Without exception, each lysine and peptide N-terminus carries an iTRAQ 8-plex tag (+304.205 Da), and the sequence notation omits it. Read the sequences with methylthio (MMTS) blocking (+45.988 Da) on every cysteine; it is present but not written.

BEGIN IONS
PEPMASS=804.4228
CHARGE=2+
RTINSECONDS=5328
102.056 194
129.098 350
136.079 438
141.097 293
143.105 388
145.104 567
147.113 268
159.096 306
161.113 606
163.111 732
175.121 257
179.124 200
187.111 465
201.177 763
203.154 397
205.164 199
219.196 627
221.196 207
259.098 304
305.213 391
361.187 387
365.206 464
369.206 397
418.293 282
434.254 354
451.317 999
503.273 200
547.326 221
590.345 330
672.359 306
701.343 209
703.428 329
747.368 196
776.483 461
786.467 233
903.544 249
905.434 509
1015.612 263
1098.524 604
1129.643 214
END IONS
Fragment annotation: 434.254 is b1; 590.345 is b3; 703.428 is b4; 903.544 is b6; 786.467 is b5-H2O; 102.056 is immonium E; 305.213 is intact tag
First choice: EGVITVADGNTLD
Certainty: tentative
Measured neutral mass: 1606.831 Da

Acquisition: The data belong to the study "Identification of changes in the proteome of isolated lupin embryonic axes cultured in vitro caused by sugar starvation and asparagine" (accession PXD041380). The study covers Lupinus albus and Lupinus mutabilis. Recorded for this sample: material: embryonic axes; time: 96 h in vitro culture; medium: Heller medium. Cleavage enzyme: trypsin. Instrument used: Q Exactive.